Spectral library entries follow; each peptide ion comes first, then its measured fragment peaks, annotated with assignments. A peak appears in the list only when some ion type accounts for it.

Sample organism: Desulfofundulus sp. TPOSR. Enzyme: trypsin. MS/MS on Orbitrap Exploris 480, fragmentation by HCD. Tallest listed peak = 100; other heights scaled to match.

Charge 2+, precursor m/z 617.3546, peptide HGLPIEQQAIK
110.072 55 imm(H)
129.103 35 y1-18
130.087 9 y1-17
147.114 19 y1
195.088 66 b2
260.198 11 y2
280.179 7 a3
290.162 50 b3-18
308.173 57 b3
452.242 8 b8^2
459.292 8 y4
463.775 7 y8^2
487.758 9 b9^2
587.356 7 y5
647.349 9 b6
667.340 14 PIEQQA internal
716.399 11 y6
775.413 9 b7
903.466 10 b8
926.535 100 y8
974.512 22 b9
1039.633 16 y9
1087.604 9 b10
1096.642 32 y10
Reliability: 99%

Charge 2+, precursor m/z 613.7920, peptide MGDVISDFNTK
104.053 72 imm(M)
120.081 13 imm(F)
129.103 25 y1-18
147.114 7 y1
161.075 6 a2
189.070 17 b2
201.126 4 IS internal
230.151 4 y2-18
248.163 12 y2
272.127 10 GDV internal
304.098 100 b3
304.141 5 y5-17^2
345.180 4 y3-17
362.206 17 y3
375.172 47 a4
385.210 6 GDVI internal
403.166 24 b4
509.273 22 y4
516.252 5 b5
624.302 15 y5
693.328 8 y6-18
711.335 93 y6
806.415 6 y7-18
824.419 95 y7
923.483 21 y8
1038.510 19 y9
1095.537 47 y10
Reliability: 99%